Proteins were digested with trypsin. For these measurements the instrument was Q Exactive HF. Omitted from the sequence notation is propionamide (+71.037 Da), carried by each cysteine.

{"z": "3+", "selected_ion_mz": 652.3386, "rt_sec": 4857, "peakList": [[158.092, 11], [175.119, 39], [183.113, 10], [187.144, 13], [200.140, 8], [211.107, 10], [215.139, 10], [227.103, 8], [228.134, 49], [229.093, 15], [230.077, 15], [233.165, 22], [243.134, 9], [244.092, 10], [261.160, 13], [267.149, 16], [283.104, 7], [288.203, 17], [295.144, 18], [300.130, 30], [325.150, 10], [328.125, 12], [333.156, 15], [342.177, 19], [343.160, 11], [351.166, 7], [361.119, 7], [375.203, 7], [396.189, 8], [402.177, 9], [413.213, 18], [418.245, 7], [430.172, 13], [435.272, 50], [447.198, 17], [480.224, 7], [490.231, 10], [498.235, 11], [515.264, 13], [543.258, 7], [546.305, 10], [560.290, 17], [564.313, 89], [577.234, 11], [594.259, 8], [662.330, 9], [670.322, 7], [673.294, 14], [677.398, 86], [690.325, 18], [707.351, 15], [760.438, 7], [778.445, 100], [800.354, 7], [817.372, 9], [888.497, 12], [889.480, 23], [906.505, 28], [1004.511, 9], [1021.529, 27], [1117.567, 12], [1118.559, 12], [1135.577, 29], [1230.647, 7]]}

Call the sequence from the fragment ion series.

The precursor m/z of 652.3386 at charge 3+ translates to a neutral mass of 1953.994 Da.

Reading from the C-terminal end, the y series starts at water plus a proton (19.018):
y1 175.119: +156.101 = R
y2 288.203: +113.084 = L/I
y3 435.272: +147.069 = F
y4 564.313: +129.041 = E
y5 677.398: +113.085 = L/I
y6 778.445: +101.047 = T
y7 906.505: +128.060 = Q
y8 1021.529: +115.024 = D
y9 1135.577: +114.048 = N
Between the last y ion and the whole peptide (MH+): 819.42 = a stretch that the mass alone does not identify

b fragments, read from the N-terminus, starting with one proton (1.007):
b2 228.134: +227.127 = a gap, perhaps A + R, or L/I + N, or Q + V
b3 342.177: +114.043 = N
b4 413.213: +71.036 = A
b6 707.351: +294.138 = possibly F + F

Joining the ladders at b 707.351 and y 1135.577: 113.08 = L/I

So far the sequence reads (227.127 Da)NA(294.138 Da)LNDQTLEFLR, with masses in place of the unread parts. Read L as L or I.

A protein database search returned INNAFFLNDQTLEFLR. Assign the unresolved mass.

Gap 227.127 -> IN (227.127)
Gap 294.138 -> FF (294.137)
Calculated mass 1953.995 Da; observed 1953.994 Da.

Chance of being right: 99%
Ions assigned: y1-17 158.092, y1 175.119, internal-TL-28 187.144, a2 200.140, b2-17 211.107, internal-TL 215.139, b2 228.134, internal-NN 229.093, internal-ND 230.077, internal-FL-28 233.165, internal-LE 243.134, internal-DQ 244.092, internal-FL 261.160, internal-FF-28 267.149, y2 288.203, internal-FF 295.144, internal-NNA 300.130, b3-17 325.150, internal-NAF 333.156, b3 342.177, internal-LND 343.160, internal-FLN 375.203, b4-17 396.189, b4 413.213, y3-17 418.245, y3 435.272, internal-NNAF 447.198, internal-NAFF 480.224, internal-FLND 490.231, b5-17 543.258, y4-18 546.305, y4 564.313, y5 677.398, b6-17 690.325, b6 707.351, y6-18 760.438, y6 778.445, y7-18 888.497, y7-17 889.480, y7 906.505, y8-17 1004.511, y8 1021.529, y9-18 1117.567, y9 1135.577, y10-18 1230.647